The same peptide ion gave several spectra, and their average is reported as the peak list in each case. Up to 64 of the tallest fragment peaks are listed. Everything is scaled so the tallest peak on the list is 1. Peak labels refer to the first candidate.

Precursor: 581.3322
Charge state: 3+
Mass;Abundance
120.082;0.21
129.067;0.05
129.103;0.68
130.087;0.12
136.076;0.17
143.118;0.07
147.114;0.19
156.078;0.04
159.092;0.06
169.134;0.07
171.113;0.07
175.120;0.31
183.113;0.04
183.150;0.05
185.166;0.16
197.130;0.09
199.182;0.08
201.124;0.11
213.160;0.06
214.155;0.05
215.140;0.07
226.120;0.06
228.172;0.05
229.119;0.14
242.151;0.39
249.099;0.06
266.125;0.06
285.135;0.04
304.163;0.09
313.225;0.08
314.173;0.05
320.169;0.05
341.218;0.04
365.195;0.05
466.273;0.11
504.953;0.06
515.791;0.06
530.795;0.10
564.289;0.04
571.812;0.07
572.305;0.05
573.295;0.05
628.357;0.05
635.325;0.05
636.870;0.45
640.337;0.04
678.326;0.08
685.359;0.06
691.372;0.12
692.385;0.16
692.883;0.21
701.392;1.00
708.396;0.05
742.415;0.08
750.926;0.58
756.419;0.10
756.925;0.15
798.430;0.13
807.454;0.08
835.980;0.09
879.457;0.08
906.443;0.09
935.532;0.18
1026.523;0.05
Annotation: 701.39 = y11 2+; 750.93 = y12 2+; 636.87 = y10 2+; 242.15 = b3; 175.12 = y1; 692.88 = y11-NH3 2+; 692.39 = y11-H2O 2+; 185.17 = LV-CO internal; 229.12 = VE internal; 201.12 = VE-CO internal; 466.27 = y7 2+; 530.80 = y8 2+; 835.98 = y14 2+; 313.23 = a4; 742.42 = y12-NH3 2+; 571.81 = y9-NH3 2+; 143.12 = GL-CO internal; 171.11 = GL internal; 213.16 = LV internal; 572.31 = y9-NH3 2+ M+1; 214.16 = a3; 628.36 = y10-NH3 2+; 365.20 = INH internal; 129.07 = b2; 341.22 = b4
Leading candidate: AGLVELVEINHVHRR, 99%
Modifications: none | Molecular formula: C76H128N26O21 | Theoretical neutral mass: 1740.9747 Da | Matched intensity: 54% | Bond coverage: 8 of 14 | Protein match: Spermidine N(1)-acetyltransferase (speG, P0A951) | Order taken from the database: L6-V7, I9-R14

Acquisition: The sample was sourced from Escherichia coli. Fragmentation used: HCD.